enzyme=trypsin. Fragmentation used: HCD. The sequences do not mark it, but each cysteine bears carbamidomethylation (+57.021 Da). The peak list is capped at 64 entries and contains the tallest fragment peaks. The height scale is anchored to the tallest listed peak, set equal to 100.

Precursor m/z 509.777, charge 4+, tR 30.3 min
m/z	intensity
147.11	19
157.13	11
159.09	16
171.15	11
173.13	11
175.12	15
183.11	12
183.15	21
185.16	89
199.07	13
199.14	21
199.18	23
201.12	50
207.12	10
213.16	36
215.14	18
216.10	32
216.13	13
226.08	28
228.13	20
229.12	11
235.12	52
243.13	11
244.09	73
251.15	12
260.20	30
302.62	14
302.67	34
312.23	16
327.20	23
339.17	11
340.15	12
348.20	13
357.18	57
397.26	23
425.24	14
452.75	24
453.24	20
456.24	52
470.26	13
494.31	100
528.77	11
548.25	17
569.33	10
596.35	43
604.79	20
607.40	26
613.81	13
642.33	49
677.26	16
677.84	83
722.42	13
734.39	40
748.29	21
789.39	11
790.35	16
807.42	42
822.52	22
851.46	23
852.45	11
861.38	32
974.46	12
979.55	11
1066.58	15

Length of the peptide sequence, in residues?
The peptide has 18 residues.

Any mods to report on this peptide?
No reportable modification.

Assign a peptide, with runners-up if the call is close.
VLNEIIAGCSKEDIPHLK (prob. 99%)

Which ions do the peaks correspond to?
494.31 -> y(4) | 185.16 -> a(2) | 677.84 -> y(12)^2 | 357.18 -> int(LNE) | 456.24 -> b(4) | 642.33 -> y(11)^2 | 734.39 -> y(13)^2 | 213.16 -> b(2) | 260.20 -> y(2) | 607.40 -> y(5) | 851.46 -> y(7) | 397.26 -> y(3) | 327.20 -> b(3) | 147.11 -> y(1) | 1066.58 -> y(9) | 470.26 -> int(LNEI) | 613.81 -> y(10)^2 | 348.20 -> int(IPH) | 722.42 -> y(6) | 339.17 -> int(LNE-H2O) | 979.55 -> y(8) | 569.33 -> b(5)

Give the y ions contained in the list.
y1, y2, y3, y4, y5, y6, y7, y8, y9, y10, y11, y12 and y13.

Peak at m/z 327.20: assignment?
For m/z 327.20, the assignment is b(3): the first 3 residues (VLN), charge 1+.